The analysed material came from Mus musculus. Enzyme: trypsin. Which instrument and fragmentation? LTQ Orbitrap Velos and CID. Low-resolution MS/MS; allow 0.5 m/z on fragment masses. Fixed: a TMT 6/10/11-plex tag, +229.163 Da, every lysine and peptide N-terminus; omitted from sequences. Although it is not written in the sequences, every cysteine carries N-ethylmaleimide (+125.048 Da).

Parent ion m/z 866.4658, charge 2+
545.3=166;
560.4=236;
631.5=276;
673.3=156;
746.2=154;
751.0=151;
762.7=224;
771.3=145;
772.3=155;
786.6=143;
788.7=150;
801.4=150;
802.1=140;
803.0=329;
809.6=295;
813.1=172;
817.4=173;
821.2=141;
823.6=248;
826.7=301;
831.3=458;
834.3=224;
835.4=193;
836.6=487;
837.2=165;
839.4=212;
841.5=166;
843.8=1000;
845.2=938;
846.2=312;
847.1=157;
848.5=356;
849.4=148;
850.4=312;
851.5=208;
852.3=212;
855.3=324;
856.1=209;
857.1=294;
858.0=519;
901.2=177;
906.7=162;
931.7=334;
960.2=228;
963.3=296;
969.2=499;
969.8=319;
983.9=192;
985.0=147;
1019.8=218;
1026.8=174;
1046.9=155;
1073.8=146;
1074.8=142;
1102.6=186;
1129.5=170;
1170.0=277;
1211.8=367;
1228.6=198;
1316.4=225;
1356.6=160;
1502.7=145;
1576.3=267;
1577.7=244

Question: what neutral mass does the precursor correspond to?
The m/z less the proton mass (1.00728), all multiplied by 2, is 1730.917 Da.

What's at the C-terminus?
Lysine, symbol K.

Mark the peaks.
m/z 831.3: y4
m/z 1073.8: y6
m/z 545.3: b2
m/z 772.3: b4
m/z 1129.5: b6
m/z 1228.6: b7
m/z 1356.6: b8
m/z 631.5: a3

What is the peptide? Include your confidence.
WENLECVQK - high, 99%

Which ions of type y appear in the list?
y4 and y6.